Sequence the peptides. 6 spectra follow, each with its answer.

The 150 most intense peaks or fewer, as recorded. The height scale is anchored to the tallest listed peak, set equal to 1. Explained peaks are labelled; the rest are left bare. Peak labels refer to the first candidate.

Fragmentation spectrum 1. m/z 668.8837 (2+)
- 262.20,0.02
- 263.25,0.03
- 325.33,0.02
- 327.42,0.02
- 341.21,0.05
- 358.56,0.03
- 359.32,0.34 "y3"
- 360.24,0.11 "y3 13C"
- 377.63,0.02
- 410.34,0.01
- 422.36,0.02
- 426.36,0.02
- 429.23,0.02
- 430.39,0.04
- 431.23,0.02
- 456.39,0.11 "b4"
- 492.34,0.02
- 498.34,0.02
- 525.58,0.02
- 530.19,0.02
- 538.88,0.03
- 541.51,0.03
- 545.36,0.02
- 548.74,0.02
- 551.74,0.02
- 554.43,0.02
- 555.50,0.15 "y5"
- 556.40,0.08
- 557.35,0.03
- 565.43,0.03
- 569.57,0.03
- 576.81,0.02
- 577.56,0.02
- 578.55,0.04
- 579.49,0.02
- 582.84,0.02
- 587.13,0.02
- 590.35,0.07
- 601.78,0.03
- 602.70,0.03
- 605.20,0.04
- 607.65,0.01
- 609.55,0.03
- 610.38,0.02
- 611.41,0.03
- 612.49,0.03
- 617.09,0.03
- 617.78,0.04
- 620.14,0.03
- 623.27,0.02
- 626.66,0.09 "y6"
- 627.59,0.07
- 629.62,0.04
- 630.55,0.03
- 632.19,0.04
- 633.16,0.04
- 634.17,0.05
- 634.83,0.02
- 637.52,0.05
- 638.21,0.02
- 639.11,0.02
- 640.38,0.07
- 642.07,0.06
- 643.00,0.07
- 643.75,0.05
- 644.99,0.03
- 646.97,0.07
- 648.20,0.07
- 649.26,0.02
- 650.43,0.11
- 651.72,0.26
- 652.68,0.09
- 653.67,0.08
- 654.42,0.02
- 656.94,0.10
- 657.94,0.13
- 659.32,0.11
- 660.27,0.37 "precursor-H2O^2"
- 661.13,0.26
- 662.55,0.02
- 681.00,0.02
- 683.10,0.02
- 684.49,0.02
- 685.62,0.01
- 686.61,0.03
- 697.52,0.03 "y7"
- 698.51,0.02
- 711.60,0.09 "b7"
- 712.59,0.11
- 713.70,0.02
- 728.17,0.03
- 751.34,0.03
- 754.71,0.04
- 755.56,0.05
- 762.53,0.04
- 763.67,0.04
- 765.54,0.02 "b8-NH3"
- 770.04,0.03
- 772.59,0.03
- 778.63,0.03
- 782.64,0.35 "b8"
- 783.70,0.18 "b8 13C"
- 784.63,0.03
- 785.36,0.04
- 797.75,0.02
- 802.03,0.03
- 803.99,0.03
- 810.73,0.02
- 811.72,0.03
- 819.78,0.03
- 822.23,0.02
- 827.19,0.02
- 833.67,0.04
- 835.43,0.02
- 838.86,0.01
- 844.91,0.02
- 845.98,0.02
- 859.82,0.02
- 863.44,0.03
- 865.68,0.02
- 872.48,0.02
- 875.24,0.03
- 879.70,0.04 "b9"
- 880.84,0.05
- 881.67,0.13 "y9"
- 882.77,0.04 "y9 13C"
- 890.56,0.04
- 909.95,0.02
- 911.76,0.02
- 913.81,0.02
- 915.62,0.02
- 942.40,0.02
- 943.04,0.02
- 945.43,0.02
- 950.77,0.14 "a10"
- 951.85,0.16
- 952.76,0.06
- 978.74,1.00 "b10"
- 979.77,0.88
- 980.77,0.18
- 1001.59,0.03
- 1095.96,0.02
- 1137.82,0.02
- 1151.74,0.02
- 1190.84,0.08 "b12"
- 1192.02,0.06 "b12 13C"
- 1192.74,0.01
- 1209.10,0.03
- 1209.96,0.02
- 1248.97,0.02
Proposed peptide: ARLDAIAAPVPDK
Match probability: 99%
Matched intensity: 36%
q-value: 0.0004
From protein: ATP synthase CF1 epsilon chain (atpE, C7B2G0)
Residues: 125-137
Observed mass: 1335.753 Da

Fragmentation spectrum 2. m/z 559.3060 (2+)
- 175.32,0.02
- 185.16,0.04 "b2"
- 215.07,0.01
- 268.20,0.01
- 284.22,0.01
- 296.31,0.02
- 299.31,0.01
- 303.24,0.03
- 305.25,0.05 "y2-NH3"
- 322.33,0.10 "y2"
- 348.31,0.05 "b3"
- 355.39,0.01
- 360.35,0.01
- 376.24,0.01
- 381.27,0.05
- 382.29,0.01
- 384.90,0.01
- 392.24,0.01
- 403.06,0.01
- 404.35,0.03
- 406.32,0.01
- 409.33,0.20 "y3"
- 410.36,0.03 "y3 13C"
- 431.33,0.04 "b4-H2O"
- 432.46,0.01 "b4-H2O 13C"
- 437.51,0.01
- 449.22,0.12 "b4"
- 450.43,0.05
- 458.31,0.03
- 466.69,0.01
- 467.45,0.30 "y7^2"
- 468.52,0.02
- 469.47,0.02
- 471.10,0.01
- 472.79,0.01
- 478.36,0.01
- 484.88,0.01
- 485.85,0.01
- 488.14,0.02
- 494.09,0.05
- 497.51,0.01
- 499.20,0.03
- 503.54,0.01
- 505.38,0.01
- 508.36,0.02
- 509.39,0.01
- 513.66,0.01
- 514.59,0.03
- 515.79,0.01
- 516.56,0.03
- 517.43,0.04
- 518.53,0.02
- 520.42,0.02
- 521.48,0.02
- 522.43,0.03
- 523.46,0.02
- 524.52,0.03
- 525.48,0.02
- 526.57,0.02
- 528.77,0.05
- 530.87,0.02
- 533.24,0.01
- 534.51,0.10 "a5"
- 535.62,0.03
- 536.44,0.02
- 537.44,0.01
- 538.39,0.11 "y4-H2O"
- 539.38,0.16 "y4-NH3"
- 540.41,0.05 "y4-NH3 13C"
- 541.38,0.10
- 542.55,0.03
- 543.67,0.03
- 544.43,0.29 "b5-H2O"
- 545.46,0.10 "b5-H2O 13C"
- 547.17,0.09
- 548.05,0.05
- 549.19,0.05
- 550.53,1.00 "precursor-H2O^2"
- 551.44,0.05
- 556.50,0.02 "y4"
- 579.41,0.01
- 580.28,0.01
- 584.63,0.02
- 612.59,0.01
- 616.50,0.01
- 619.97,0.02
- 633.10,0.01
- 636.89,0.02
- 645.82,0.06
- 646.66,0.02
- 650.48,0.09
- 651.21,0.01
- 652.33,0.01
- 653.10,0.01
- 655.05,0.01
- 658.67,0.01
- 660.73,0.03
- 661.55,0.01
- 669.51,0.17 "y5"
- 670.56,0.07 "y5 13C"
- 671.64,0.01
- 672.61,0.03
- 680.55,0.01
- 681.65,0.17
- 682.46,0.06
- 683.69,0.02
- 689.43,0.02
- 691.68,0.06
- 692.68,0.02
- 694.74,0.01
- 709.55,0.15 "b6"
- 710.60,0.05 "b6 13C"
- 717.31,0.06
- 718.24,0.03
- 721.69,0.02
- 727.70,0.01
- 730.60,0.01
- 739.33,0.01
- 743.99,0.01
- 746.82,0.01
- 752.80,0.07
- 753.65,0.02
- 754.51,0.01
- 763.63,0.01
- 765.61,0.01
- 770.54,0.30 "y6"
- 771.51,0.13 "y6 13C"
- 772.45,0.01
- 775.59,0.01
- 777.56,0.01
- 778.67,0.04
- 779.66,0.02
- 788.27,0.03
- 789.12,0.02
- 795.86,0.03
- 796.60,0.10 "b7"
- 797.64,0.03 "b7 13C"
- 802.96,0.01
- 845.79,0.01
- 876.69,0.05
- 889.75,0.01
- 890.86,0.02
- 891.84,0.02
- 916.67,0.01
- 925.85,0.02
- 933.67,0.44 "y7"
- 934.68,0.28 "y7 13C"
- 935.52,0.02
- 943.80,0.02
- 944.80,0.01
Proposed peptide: ALYTLFSFR
Match probability: 99%
Matched intensity: 61%
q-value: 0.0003
Observed mass: 1116.597 Da

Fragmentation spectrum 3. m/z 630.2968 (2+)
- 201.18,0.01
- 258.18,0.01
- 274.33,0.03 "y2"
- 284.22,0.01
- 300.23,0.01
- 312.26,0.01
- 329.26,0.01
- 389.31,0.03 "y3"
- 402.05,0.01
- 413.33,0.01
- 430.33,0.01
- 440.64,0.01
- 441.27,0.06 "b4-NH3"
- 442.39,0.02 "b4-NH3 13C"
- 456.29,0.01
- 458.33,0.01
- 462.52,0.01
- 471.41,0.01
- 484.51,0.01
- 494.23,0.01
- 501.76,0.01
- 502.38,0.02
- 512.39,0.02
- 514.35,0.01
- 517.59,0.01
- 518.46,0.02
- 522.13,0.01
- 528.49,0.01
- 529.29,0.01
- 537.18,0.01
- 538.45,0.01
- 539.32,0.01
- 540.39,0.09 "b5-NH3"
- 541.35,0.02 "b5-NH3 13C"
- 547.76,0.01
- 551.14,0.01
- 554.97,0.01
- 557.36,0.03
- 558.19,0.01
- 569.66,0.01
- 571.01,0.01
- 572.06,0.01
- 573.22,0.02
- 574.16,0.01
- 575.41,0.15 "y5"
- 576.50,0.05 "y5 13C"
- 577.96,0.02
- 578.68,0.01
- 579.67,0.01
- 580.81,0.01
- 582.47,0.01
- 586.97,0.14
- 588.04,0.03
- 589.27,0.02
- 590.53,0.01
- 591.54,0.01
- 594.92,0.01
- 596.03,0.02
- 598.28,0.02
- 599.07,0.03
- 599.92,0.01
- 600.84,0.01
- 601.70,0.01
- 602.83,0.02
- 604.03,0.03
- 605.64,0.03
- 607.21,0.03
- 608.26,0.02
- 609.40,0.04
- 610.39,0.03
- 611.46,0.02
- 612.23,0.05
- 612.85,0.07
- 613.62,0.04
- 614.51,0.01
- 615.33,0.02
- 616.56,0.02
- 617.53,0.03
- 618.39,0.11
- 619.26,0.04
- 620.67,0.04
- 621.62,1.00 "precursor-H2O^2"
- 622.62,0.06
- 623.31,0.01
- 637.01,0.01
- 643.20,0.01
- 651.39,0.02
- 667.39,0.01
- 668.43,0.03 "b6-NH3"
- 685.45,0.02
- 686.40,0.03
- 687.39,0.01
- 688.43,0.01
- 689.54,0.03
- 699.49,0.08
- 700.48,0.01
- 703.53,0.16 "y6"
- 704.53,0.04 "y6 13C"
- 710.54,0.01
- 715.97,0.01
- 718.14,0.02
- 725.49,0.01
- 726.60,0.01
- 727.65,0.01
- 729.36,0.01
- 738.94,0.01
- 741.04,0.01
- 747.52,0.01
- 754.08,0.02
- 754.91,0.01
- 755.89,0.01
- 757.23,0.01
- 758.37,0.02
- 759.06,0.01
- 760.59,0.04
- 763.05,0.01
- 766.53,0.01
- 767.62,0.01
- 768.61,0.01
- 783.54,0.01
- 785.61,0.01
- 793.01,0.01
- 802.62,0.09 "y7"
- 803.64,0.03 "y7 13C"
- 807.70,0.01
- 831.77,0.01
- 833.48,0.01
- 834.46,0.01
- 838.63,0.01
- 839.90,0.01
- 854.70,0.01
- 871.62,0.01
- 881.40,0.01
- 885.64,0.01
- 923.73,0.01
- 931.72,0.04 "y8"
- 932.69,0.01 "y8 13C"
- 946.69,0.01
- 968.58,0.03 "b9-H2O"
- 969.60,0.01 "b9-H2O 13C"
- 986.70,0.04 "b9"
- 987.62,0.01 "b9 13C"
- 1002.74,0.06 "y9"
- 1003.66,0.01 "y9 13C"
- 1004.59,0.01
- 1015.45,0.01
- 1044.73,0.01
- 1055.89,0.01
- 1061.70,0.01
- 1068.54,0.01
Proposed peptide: QEAEVQGEDVR
Match probability: 99%
Matched intensity: 48%
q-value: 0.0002
From protein: SH3 domain-containing protein (SELMODRAFT_164821, D8QRJ8)
Residues: 163-173
Observed mass: 1258.579 Da

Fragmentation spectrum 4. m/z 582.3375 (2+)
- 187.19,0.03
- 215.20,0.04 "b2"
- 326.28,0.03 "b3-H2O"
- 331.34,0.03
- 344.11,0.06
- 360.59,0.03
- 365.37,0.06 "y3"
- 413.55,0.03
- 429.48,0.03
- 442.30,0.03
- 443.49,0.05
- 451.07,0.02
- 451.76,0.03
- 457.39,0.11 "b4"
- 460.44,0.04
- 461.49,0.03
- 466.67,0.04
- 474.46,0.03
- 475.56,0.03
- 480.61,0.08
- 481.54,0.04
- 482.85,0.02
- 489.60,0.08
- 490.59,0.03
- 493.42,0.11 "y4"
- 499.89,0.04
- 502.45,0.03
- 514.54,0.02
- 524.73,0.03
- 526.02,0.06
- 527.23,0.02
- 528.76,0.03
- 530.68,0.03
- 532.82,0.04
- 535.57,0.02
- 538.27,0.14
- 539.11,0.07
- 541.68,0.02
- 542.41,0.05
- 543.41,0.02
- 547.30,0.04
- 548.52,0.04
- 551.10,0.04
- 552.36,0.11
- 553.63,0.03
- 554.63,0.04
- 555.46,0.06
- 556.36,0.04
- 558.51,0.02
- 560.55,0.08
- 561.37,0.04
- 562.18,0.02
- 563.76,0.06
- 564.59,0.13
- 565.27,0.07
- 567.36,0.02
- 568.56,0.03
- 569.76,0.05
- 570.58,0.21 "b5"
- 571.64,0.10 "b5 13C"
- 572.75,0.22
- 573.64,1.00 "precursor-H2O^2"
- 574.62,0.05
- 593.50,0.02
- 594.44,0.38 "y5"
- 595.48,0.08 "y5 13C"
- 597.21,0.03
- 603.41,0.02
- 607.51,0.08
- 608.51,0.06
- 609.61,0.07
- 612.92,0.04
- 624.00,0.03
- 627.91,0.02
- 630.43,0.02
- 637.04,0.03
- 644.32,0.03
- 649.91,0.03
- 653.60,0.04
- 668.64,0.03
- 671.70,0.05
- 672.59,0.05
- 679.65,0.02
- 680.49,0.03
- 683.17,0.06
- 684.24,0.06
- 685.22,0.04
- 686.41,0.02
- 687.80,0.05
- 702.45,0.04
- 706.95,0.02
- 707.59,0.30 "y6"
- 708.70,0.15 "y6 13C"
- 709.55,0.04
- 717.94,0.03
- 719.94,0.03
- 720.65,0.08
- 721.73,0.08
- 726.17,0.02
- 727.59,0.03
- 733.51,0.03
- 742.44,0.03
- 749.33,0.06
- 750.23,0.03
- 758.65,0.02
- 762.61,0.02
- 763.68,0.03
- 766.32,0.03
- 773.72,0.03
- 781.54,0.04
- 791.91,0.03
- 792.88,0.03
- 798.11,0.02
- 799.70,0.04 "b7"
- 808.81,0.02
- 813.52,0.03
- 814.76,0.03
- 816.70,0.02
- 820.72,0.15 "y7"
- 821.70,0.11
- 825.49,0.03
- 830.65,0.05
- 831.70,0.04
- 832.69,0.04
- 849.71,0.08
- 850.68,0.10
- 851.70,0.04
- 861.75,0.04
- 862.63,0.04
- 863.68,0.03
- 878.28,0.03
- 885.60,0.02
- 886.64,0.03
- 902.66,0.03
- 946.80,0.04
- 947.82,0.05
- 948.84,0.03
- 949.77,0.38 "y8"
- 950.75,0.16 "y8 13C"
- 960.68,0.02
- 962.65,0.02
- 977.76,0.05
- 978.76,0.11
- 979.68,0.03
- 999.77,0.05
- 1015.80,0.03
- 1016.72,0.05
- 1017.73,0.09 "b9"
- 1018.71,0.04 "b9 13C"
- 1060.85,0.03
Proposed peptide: LTELLTQFAK
Match probability: 99%
Matched intensity: 38%
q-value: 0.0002
Observed mass: 1162.660 Da

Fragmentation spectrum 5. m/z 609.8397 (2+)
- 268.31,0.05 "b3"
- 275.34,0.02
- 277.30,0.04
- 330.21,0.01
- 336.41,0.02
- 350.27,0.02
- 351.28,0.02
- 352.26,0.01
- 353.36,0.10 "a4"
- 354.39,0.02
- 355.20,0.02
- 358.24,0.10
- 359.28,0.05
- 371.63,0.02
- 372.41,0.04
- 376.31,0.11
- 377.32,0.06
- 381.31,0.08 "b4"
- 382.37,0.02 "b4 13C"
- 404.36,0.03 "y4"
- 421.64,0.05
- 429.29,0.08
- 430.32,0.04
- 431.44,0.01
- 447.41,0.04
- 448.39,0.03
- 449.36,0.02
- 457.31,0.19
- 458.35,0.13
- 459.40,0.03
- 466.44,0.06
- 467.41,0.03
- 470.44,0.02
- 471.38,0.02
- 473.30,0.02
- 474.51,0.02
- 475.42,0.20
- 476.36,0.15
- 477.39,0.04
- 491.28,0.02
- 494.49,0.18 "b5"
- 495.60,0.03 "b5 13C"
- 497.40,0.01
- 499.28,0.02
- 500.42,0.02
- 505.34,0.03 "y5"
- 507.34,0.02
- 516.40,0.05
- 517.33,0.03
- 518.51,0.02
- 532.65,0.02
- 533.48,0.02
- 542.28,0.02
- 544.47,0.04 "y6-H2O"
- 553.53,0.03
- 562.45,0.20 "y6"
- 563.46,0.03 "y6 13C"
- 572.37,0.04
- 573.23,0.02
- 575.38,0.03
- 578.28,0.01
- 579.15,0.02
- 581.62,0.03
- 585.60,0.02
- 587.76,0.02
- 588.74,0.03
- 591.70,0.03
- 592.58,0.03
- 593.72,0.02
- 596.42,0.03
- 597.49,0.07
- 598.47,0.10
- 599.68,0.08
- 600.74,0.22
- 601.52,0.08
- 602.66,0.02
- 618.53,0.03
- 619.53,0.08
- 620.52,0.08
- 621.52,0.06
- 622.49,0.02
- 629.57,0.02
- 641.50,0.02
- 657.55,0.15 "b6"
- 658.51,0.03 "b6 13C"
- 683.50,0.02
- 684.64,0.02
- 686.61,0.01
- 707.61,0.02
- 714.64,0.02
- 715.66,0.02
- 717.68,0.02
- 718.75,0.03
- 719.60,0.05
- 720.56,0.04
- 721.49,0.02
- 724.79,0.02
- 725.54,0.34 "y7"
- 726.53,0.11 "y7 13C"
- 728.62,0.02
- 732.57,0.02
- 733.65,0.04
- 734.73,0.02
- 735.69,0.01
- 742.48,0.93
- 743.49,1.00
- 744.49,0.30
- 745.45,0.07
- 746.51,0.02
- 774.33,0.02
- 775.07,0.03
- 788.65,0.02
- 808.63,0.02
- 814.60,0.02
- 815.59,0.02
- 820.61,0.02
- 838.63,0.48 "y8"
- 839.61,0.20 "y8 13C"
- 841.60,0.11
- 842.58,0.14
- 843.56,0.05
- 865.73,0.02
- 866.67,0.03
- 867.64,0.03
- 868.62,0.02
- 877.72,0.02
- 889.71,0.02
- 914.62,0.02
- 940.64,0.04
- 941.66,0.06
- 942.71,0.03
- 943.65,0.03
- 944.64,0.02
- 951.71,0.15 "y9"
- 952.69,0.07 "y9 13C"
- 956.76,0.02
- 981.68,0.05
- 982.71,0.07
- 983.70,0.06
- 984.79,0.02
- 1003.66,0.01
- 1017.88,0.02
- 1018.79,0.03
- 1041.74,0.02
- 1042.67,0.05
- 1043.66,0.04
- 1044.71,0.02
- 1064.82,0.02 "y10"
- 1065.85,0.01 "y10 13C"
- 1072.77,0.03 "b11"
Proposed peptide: GPLIIYGTEGAK
Match probability: 98%
Matched intensity: 25%
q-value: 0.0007
Observed mass: 1217.665 Da

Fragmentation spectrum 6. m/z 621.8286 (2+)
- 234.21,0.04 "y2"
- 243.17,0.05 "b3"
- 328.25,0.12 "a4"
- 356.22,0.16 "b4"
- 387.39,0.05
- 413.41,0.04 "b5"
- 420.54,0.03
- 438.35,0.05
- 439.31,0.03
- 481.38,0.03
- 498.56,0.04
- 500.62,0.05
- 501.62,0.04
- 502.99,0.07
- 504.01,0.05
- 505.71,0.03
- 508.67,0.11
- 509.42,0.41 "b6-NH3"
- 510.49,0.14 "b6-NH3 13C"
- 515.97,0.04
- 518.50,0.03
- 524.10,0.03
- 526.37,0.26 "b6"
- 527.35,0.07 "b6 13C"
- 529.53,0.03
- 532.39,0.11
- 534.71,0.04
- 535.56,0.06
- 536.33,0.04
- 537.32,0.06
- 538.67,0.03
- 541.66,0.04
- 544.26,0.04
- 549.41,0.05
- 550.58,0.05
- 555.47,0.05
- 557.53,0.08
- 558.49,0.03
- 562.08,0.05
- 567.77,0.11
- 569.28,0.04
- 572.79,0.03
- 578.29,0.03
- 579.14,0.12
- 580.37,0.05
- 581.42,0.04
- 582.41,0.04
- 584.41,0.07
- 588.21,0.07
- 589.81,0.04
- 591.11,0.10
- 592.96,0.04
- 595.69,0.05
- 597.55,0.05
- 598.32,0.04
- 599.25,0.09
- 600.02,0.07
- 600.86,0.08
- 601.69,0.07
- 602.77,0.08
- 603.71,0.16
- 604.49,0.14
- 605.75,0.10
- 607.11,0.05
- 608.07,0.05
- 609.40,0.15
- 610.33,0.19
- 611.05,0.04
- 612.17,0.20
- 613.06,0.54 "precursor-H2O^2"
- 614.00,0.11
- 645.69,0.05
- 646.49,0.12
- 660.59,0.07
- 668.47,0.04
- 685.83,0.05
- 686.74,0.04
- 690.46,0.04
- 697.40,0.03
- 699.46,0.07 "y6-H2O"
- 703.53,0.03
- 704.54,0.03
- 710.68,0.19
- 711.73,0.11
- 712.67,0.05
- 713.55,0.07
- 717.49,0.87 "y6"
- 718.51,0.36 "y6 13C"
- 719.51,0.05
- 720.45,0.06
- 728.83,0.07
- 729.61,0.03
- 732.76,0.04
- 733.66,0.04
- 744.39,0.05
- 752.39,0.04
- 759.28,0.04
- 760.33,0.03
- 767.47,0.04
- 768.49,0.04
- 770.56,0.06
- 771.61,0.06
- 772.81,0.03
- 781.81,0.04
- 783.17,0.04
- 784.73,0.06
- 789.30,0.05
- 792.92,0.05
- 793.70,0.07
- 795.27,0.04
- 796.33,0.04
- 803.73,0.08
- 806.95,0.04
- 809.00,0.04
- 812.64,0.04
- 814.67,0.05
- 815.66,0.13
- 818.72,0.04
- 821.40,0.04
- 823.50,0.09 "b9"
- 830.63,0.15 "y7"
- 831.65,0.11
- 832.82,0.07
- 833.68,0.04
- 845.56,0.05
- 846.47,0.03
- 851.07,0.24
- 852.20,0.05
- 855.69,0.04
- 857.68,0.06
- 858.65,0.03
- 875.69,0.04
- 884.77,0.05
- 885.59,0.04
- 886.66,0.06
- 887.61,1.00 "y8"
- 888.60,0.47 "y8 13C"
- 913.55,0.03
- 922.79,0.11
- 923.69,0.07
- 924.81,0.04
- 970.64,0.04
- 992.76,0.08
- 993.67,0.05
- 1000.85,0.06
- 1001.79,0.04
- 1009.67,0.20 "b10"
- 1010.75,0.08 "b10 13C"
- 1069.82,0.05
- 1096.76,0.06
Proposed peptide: AGNIGLPEAWSK
Match probability: 99%
Matched intensity: 39%
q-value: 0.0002
From protein: Photosystem II CP47 reaction center protein (psbB, C7B2H2)
Residues: 293-304
Observed mass: 1241.643 Da

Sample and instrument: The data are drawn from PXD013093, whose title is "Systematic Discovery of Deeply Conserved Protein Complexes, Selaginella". Biological source: Selaginella moellendorffii. Proteins were proteolysed with trypsin. Acquired on Orbitrap Fusion Lumos. Fragment masses are of low resolution, good to about 0.5 m/z.